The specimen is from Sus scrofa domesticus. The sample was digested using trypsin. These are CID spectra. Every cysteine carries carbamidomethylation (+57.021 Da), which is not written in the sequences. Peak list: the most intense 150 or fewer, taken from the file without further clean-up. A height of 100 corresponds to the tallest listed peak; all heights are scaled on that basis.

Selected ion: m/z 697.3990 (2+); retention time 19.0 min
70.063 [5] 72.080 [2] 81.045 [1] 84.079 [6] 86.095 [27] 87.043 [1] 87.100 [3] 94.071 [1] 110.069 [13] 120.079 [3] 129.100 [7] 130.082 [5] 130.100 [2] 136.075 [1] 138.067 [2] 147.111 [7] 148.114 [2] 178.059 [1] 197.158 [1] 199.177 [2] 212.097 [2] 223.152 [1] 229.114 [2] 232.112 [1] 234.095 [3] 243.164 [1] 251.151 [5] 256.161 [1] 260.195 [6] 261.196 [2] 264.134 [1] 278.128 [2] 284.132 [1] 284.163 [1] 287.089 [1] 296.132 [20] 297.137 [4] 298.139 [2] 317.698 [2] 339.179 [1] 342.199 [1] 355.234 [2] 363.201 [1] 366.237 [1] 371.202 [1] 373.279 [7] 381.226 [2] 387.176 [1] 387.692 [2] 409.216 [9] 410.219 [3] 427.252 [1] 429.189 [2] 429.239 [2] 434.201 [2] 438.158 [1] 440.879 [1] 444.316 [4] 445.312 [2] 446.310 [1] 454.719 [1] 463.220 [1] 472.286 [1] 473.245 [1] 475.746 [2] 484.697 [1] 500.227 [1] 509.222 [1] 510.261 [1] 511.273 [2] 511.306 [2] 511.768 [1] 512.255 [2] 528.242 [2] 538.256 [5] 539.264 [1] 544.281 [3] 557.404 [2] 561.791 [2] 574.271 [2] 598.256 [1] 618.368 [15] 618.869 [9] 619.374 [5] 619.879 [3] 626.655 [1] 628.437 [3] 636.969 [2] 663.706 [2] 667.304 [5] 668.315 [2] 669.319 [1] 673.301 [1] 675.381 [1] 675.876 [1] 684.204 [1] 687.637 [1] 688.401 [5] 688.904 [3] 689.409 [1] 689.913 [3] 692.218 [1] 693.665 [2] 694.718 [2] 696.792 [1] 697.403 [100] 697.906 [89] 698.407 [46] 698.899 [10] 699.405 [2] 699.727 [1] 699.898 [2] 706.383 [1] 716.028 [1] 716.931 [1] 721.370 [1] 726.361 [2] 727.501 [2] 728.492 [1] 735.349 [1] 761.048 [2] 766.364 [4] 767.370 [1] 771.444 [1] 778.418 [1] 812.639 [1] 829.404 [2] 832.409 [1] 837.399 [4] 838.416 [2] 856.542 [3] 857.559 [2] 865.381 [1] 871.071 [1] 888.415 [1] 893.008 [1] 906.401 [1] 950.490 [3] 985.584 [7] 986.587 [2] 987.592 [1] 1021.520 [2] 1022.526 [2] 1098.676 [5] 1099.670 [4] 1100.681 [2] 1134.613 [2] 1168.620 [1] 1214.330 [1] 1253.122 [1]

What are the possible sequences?
1) TGHLEEVALALLK, firm

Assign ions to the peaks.
147.111 (y1); 260.195 (y2); 373.279 (y3); 444.316 (y4); 557.404 (y5); 628.437 (y6); 727.501 (y7); 856.542 (y8); 985.584 (y9); 1098.676 (y10); 618.368 (y11(2+)); 296.132 (b3); 409.216 (b4); 538.256 (b5); 667.304 (b6); 766.364 (b7); 837.399 (b8); 950.490 (b9); 475.746 (b9(2+)); 1021.520 (b10); 511.273 (b10(2+)); 1134.613 (b11); 129.100 (y1-H2O); 243.164 (y2-NH3); 278.128 (b3-H2O); 510.261 (a5); 688.401 (precursor-H2O(2+)); 697.403 (precursor(2+)); 229.114 (internal EV); 256.161 (internal ALA); 355.234 (internal VALA); 72.080 (imm V); 84.079 (imm K-NH3); 86.095 (imm L/I); 110.069 (imm H); 148.114 (y1 iso1); 261.196 (y2 iso1); 297.137 (b3 iso1); 298.139 (b3 iso2); 410.219 (b4 iso1); 539.264 (b5 iso1); 618.869 (y11(2+) iso1); 619.374 (y11(2+) iso2); 619.879 (y11(2+) iso3); 688.904 (precursor-H2O(2+) iso1); 689.409 (precursor-H2O(2+) iso2); 697.906 (precursor(2+) iso1); 698.407 (precursor(2+) iso2); 767.370 (b7 iso1); 986.587 (y9 iso1); 987.592 (y9 iso2); 1022.526 (b10 iso1)

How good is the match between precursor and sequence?
-10.2 ppm, based on a calculated m/z of 697.4061.